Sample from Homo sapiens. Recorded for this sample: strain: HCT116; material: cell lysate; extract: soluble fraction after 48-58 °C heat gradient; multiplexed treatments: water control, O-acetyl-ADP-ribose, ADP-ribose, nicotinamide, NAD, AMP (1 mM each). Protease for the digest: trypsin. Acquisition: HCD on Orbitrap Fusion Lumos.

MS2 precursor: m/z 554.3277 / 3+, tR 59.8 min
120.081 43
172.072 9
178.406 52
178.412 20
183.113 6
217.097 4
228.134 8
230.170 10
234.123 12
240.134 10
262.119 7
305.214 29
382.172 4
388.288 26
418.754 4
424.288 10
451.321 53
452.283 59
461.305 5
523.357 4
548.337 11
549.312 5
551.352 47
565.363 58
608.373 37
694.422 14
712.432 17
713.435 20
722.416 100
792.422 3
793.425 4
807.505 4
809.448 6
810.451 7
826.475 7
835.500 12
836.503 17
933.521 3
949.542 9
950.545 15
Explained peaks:
451.321 y1
565.363 y2
712.432 y3
826.475 y4
452.283 b1
551.352 b2
608.373 b3
722.416 b4
835.500 b5
949.542 b6
548.337 y2-NH3
694.422 y3-H2O
809.448 y4-NH3
424.288 a1
523.357 a2
807.505 a5
172.072 GN internal
228.134 NL internal
234.123 NF-CO internal
262.119 NF internal
120.081 imm F
305.214 intact tag
Peptide: (+304.21)-FVGNLNFNK(+304.21)
Match confidence: confident, 99%
Not ruled out: -
Calculated monoisotopic mass: 1659.9594 Da
Explained intensity: 72%
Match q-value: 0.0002
Neutral mass: 1659.961 Da
Termini: one end was not made by the enzyme
Order not fixed by the main ion series: none